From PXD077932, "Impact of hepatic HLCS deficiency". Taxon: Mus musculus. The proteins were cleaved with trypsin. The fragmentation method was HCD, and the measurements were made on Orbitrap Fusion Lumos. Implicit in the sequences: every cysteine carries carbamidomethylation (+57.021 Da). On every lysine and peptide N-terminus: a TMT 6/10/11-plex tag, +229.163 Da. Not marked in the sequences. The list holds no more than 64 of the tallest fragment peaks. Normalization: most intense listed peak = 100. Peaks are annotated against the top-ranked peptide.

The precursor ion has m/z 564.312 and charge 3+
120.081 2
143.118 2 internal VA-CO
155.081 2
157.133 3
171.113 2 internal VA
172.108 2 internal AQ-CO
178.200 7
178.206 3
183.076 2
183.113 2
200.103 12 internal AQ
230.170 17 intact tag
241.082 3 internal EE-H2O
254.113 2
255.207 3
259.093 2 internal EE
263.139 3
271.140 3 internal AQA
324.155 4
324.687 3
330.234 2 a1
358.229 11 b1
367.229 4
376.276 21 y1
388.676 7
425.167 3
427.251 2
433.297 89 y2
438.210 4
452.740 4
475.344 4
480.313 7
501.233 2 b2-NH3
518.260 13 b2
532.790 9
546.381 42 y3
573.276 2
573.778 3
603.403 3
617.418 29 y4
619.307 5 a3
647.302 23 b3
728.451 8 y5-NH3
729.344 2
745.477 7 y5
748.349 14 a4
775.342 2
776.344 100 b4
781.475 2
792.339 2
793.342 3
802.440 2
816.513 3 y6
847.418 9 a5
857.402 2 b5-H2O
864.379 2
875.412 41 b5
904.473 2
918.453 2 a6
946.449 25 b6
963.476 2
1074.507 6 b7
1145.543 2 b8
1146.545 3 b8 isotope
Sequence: QCEEVAQALGK
Certainty: 0.99
Lower-ranked matches: none found
PTMs: only the fixed ones
Theoretical neutral mass: 1689.9126 Da
Cleavages seen: 10 of 10
From protein: Galactokinase (Galk1, Q9R0N0)
Species: Mus musculus
Measured neutral mass: 1689.914 Da